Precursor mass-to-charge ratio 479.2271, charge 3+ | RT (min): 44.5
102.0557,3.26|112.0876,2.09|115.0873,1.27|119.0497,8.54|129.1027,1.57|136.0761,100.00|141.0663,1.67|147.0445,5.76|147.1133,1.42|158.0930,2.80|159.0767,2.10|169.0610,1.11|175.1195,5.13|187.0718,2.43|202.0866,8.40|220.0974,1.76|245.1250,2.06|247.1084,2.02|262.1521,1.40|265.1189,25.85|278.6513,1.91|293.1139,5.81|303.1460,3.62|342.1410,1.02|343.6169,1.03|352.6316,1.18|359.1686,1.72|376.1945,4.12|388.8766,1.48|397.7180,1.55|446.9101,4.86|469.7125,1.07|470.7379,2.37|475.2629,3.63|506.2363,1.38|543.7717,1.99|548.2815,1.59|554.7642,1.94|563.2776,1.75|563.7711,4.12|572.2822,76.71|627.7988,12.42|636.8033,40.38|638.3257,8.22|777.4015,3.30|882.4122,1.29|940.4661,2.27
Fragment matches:
immonium Y 136.08
y9 2+ 572.28
y10 2+ 636.80
a2 265.12
y10-H2O 2+ 627.80
y5 638.33
b2 293.11
y1 175.12
y9-NH3 2+ 563.77
y3 376.19
y4 475.26
y6-NH3 777.40
immonium E 102.06
y1-NH3 158.09
int(EG) 187.07
y7-NH3 2+ 470.74
y7-NH3 940.47
int(EG-CO) 159.08
immonium R-NH3 112.09
y2-NH3 245.13
y8 2+ 543.77
y9-H2O 2+ 563.28
y3-NH3 359.17
y6 2+ 397.72
y2 262.15
int(GEYR) 506.24
int(EG-H2O) 169.06
Candidate: YEGEYRYVNSR
Certainty: 0.99
Modified residues: none; Theoretical neutral mass: 1434.6528 Da; Precursor mass error: +4.6 ppm; Cleavages seen: 9 of 10; Organism: Homo sapiens; Order taken from the database: E4-Y5

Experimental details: Sample source (organism): Homo sapiens. Recorded for this sample: method: Q Exactive, LC-MS/MS. The proteins were cleaved with trypsin. Fragmentation mode: HCD.